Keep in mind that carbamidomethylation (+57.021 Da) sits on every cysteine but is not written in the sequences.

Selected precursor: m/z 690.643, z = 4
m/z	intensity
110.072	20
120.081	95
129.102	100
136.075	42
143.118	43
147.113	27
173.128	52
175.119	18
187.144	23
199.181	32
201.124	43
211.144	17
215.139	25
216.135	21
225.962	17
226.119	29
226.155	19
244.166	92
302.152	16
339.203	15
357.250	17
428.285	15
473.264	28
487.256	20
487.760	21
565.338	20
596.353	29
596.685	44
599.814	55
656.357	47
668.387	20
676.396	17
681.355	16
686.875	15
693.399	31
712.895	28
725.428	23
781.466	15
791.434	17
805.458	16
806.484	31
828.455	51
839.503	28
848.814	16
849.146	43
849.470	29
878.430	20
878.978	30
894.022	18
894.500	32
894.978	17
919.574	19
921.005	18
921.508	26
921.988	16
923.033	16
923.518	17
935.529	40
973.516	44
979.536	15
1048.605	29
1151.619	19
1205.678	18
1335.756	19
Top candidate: SKDERPLFPQILSSIELLQHALPK (firm)
PTMs: none; Calculated monoisotopic mass: 2758.5382 Da; Matched intensity: 62%; Bond coverage: 14 of 23; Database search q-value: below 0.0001; Residues whose order the peaks leave open: S1-K2, D3-F8, P9-Q10, S13-I15
Interpreted peaks:
  129.10 y1-H2O
  120.08 imm(F)
  244.17 y2
  599.81 b10^2
  173.13 internal-LS-CO
  656.36 b11^2
  596.69 y16^3 iso1
  973.52 b8
  849.15 y22^3 iso1
  201.12 internal-LS
  806.48 y7
  693.40 y6
  596.35 y16^3
  226.12 internal-PQ
  1048.61 y9
  712.90 b12^2
  147.11 y1
  921.51 b16^2 iso1
  216.14 b2
  487.76 b8^2 iso1
  110.07 imm(H)
  487.26 b8^2
  565.34 y5
  668.39 y12^2
  919.57 y8
  1335.76 y12
  226.16 y2-H2O
  894.02 y16^2
  921.01 b16^2
  357.25 y3
  211.14 internal-PL
  848.81 y22^3
  428.29 y4
  781.47 y14^2
  339.20 internal-PQI

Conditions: In terms of species, the sample is from Scophthalmus maximus. Sample details: material: liver lipid droplets; time: 48 hours post-injection; treatment: PBS injection (control). Proteolysis: trypsin. Fragmentation by HCD; spectra measured on Q Exactive HF.